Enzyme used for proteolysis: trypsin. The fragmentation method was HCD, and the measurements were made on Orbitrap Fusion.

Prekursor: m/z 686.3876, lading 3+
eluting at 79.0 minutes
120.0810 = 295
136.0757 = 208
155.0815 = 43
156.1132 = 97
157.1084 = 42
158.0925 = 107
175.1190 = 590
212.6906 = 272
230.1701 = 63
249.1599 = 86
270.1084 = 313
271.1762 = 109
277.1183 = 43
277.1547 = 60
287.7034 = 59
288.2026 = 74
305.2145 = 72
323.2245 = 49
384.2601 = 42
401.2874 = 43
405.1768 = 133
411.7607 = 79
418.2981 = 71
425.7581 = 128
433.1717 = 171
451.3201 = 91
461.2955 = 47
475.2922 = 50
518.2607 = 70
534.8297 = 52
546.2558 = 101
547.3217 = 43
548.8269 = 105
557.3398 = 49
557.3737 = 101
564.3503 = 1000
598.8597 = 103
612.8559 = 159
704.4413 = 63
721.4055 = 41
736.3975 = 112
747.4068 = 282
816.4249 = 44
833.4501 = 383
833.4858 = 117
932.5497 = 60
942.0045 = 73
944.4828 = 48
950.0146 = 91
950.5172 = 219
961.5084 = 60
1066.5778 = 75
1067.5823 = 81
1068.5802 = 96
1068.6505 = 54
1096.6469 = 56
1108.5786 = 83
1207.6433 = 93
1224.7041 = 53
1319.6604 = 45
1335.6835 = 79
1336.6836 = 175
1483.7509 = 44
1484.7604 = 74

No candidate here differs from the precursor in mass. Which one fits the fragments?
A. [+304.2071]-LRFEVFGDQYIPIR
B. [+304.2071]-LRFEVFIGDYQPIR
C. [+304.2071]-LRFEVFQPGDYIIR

C, i.e. [+304.2071]-LRFEVFQPGDYIIR. The b and y ion matches total 14 for A, 14 for B and 20 for C.

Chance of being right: 99%
Assigned peaks:
175.1190: y1
288.2026: y2
401.2874: y3
564.3503: y4
736.3975: y6
833.4501: y7
961.5084: y8
1108.5786: y9
1207.6433: y10
1336.6836: y11
1483.7509: y12
418.2981: b1
287.7034: b2++
425.7581: b4++
475.2922: b5++
1096.6469: b6
548.8269: b6++
1224.7041: b7
612.8559: b7++
747.4068: b10++
157.1084: y1-H2O
158.0925: y1-NH3
271.1762: y2-NH3
384.2601: y3-NH3
547.3217: y4-NH3
816.4249: y7-NH3
944.4828: y8-NH3
1319.6604: y11-NH3
557.3737: b2-NH3
704.4413: b3-NH3
833.4858: b4-NH3
932.5497: b5-NH3
1068.6505: a6
155.0815: internal PG
249.1599: internal YI-CO
270.1084: internal PGD
277.1183: internal FE
277.1547: internal YI
433.1717: internal PGDY
546.2558: internal PGDYI
120.0810: imm F
136.0757: imm Y
305.2145: intact tag
1484.7604: y12 isotope